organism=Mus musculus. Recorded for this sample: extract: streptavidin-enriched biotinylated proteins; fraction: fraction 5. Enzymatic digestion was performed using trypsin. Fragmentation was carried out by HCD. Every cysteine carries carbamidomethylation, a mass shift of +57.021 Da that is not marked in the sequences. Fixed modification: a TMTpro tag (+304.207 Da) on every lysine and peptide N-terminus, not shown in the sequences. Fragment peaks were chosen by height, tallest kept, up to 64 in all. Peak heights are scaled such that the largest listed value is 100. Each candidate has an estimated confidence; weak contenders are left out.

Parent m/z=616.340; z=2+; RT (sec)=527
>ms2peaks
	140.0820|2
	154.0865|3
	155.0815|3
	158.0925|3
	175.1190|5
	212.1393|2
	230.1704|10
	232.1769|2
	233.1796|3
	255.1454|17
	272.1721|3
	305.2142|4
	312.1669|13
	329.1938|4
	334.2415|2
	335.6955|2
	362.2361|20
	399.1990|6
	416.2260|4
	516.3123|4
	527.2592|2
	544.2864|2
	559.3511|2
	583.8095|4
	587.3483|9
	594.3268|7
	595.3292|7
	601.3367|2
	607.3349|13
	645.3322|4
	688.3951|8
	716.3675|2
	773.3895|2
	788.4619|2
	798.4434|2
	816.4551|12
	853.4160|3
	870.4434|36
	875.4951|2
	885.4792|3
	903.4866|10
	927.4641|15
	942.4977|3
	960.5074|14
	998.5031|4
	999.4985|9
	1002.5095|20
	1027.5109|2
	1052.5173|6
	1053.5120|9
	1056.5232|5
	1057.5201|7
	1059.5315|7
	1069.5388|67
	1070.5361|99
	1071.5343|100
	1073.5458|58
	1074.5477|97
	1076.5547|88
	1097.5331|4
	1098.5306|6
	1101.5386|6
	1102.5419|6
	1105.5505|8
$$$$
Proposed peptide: GPGATQSGPR (99%)
Modifications: only the fixed ones
Chemical formula: C45[13C]7H87N15[15N]2O17
Calculated monoisotopic mass: 1230.6641 Da
Matched intensity: 25%
Bond coverage: 9 of 9
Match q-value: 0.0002
Source protein: Protein bassoon (Bsn, O88737)
Position in protein: 266-275
Observed mass: 1230.665 Da
Interpreted peaks:
m/z 158.0925: y1-NH3
m/z 175.1190: y1
m/z 255.1454: y2-NH3
m/z 272.1721: y2
m/z 305.2142: whole tag
m/z 312.1669: y3-NH3
m/z 329.1938: y3
m/z 334.2415: a1
m/z 362.2361: b1
m/z 399.1990: y4-NH3
m/z 416.2260: y4
m/z 516.3123: b3
m/z 527.2592: y5-NH3
m/z 544.2864: y5
m/z 559.3511: a4
m/z 587.3483: b4
m/z 607.3349: precursor-H2O++
m/z 645.3322: y6
m/z 688.3951: b5
m/z 716.3675: y7
m/z 773.3895: y8
m/z 788.4619: a6
m/z 798.4434: b6-H2O
m/z 816.4551: b6
m/z 853.4160: y9-NH3
m/z 870.4434: y9
m/z 875.4951: a7
m/z 885.4792: b7-H2O
m/z 903.4866: b7
m/z 942.4977: b8-H2O
m/z 960.5074: b8